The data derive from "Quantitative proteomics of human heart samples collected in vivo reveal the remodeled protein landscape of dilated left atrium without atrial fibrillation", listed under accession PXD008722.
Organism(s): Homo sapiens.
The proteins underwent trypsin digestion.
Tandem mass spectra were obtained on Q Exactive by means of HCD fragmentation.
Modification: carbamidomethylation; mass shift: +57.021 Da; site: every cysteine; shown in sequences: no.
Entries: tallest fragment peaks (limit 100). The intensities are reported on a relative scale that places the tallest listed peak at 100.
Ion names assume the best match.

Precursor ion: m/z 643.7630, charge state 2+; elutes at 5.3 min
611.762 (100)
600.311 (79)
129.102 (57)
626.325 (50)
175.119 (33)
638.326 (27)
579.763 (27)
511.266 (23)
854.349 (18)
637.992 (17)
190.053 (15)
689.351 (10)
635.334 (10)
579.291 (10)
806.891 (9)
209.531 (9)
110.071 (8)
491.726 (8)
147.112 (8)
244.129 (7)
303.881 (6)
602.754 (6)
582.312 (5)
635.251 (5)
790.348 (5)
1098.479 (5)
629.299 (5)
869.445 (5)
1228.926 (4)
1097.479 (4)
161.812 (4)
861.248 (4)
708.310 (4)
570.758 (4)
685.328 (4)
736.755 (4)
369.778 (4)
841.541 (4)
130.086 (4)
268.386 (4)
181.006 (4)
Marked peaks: y1+ (175.119) | y4+ (579.291) | y6+ (854.349) | y7++ (491.726) | y8+ (1097.479) | b1+ (190.053) | y6-CH4SO+ (790.348) | prec-CH4SO++ (611.762) | prec-NH3++ (635.251) | y8+ isotope (1098.479)
Suggested sequence: [+42.0106]-M[+15.9949]DKDCEM[+15.9949]KR (almost certain, 99%)
Mods: acetylation on the N-terminus, oxidation on M1 and oxidation on M7 | Cleavages seen: 5 of 8 | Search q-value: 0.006 | Source protein: Methylated-DNA--protein-cysteine methyltransferase (MGMT, P16455) | Protein positions: 1-9 | Species: Homo sapiens | Neutral mass: 1285.511 Da | Residues the ladder does not order: D4-C5, E6-K8